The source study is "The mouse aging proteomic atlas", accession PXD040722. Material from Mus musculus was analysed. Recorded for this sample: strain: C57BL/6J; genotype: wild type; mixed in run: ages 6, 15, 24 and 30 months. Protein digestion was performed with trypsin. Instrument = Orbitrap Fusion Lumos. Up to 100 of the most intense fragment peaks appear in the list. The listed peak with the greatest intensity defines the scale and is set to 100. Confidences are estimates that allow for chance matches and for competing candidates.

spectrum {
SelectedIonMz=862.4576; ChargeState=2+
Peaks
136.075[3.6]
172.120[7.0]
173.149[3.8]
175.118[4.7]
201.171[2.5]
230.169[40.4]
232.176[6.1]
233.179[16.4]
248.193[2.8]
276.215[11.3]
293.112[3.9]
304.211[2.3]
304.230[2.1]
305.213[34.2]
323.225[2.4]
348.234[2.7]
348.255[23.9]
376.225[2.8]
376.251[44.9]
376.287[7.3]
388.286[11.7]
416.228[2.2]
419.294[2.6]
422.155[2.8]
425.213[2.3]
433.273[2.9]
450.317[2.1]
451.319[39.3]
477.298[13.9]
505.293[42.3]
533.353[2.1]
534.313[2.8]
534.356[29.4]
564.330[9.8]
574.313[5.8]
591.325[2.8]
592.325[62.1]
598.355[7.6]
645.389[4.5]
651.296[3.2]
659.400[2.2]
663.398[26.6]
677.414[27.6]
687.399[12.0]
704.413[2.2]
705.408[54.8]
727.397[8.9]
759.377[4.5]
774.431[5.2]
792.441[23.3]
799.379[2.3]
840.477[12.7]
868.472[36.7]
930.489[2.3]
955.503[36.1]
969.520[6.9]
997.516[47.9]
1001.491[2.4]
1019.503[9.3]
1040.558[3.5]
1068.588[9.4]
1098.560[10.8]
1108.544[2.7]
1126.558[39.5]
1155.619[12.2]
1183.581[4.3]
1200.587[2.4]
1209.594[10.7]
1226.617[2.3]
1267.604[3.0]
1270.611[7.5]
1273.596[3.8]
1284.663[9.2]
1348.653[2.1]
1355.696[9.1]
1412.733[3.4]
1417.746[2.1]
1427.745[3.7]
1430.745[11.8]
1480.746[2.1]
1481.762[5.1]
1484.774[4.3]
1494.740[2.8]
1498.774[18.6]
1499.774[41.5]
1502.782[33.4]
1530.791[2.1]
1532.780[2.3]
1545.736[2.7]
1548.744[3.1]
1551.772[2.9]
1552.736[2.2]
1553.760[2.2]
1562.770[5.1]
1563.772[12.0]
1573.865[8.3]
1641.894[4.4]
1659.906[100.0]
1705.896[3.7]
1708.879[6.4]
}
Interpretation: [TMTpro]-AESIYEEM[Oxidation]K[TMTpro] (confidence 99%)
PTMs: a TMTpro tag on the N-terminus, oxidation on M8 and a TMTpro tag on K9 | Chemical formula: C63[13C]14H124N12[15N]4O25S | Precursor error: +0.6 ppm | Matched intensity: 59% | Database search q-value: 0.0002 | Species: Mus musculus | Residues the ladder does not order: none
Peak annotations: imm(Y) (136.075) | cleaved tag (305.213) | a1 (348.255) | b1 (376.251) | int(YEE) (422.155) | y1 (451.319) | a2 (477.298) | b2 (505.293) | y2-64 (534.356) | a3 (564.330) | b3-18 (574.313) | b3 (592.325) | y2 (598.355) | y3-64 (663.398) | a4 (677.414) | b4-18 (687.399) | b4 (705.408) | y3 (727.397) | y4-64 (792.441) | a5 (840.477) | b5 (868.472) | y5-64 (955.503) | a6 (969.520) | b6 (997.516) | y5-18 (1001.491) | y5 (1019.503) | y6-64 (1068.588) | a7 (1098.560) | b7-18 (1108.544) | b7 (1126.558) | y7-64 (1155.619) | b8-64 (1209.594) | b8 (1273.596) | y8-64 (1284.663) | y8 (1348.653)